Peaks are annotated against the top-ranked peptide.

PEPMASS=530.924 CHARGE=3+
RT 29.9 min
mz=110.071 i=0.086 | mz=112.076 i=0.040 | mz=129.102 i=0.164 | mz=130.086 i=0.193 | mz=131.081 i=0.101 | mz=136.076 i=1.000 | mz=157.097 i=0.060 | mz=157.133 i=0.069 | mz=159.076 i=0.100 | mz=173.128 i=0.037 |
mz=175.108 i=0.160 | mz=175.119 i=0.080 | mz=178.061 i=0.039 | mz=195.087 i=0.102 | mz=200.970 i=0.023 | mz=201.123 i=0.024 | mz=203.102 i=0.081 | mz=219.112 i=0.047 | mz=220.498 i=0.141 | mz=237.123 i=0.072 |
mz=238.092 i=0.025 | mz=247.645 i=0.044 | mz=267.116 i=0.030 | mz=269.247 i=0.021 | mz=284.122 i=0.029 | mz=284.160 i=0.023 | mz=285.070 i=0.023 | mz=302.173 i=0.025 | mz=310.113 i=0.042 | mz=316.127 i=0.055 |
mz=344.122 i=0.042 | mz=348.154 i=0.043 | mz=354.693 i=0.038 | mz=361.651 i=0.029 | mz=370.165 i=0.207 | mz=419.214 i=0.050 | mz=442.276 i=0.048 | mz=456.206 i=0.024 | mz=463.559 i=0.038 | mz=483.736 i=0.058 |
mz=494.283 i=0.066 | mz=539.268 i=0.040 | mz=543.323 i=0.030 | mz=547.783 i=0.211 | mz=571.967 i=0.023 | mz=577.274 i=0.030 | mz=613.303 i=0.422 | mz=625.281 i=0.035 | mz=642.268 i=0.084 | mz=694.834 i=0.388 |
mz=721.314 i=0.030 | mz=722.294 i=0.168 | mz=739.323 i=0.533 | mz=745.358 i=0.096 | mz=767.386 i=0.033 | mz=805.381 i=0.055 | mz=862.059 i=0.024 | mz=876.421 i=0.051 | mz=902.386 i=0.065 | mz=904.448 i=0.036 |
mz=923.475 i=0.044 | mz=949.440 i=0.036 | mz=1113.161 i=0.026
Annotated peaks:
y1	175.12
y6	722.29
y6++	361.65
y13++	694.83
y13+++	463.56
y14++	745.36
b2	203.10
b3	302.17
b3-H2O	284.16
a2	175.11
Suggested sequence: TTVPLVNSGC(cam)NGTDR
Certainty: 0.90
Elemental formula: C63H107N21O25S
Calculated mass: 1589.7468 Da
Intensity explained: 18%
Cleavages seen: 5 of 14
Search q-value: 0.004
Taxon: Mus musculus
Precursor neutral mass: 1589.750 Da
Order not shown by the fragments: P4-G9, C10-D14

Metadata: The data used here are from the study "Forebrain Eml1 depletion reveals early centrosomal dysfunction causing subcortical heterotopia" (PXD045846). The sample material stems from Mus musculus. Neuro2A cells transfected with BioID constructs, biotin (0.05 mM) overnight, lysis, streptavidin bead enrichment, on-bead reduction, alkylation and trypsin digestion, C18 StageTip cleanup, LC-MS/MS on Q Exactive. Recorded for this sample: strain: Neuro2A; material: cells; genotype: BioID-EML1 T243A mutant; treatment: biotin; dose: 0.05 mM; extract: streptavidin pull-down of biotinylated proteins. Protease for the digest: trypsin. Acquisition details: instrument Q Exactive, fragmentation HCD.